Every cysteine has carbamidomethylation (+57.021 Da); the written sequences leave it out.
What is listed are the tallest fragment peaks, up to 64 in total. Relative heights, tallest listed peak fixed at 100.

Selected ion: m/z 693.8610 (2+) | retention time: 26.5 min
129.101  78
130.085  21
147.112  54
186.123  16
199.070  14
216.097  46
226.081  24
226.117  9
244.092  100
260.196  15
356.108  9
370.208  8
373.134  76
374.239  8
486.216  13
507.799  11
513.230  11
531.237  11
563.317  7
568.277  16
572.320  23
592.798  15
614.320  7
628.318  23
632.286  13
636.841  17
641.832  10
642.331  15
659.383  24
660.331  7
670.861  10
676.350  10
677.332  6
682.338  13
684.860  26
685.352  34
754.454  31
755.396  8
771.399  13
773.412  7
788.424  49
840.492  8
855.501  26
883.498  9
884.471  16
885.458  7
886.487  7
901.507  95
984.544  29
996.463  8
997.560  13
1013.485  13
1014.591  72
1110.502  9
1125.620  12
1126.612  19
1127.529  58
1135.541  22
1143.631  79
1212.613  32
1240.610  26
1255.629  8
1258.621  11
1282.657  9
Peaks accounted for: y1 +K (147.112) | y2 +I (260.196) | y3 +N (374.239) | y5 +RE (659.383) | y6 +E (788.424) | y7 +L (901.507) | y8 +I (1014.591) | y8 2+ (507.799) | y9 +E (1143.631) | y9 2+ (572.320) | y10 2+ +E (636.841) | b2 +NE (244.092) | b3 +E (373.134) | b4 +I (486.216) | b8 (1013.485) | b9 +N (1127.529) | b10 +I (1240.610) | y1-H2O (129.101) | y1-NH3 (130.085) | y6-NH3 (771.399) | y7-H2O (883.498) | y8-NH3 (997.560) | y9-H2O (1125.620) | y9-NH3 (1126.612) | y9-H2O 2+ (563.317) | b2-H2O (226.081) | b3-NH3 (356.108) | b8-NH3 (996.463) | b9-NH3 (1110.502) | a2 (216.097) | a10 (1212.613) | prec-H2O 2+ (684.860) | prec-NH3 2+ (685.352)
Match: NEEILERENIK
Confidence: confident
Calculated mass: 1385.7151 Da
Precursor mass error: -5.5 ppm
Explained intensity: 73%
Cleavages seen: 9 of 10
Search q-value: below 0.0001
Protein match: DUF4272 domain-containing protein (Fjoh_4073, A5FCI8)

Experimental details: Sample from Flavobacterium johnsoniae UW101. Conditions of this sample: strain: UW101; extract: SDS-PAGE gel bands, trypsin digest. Protein digestion was performed with trypsin. Spectra were acquired on Orbitrap Fusion Lumos.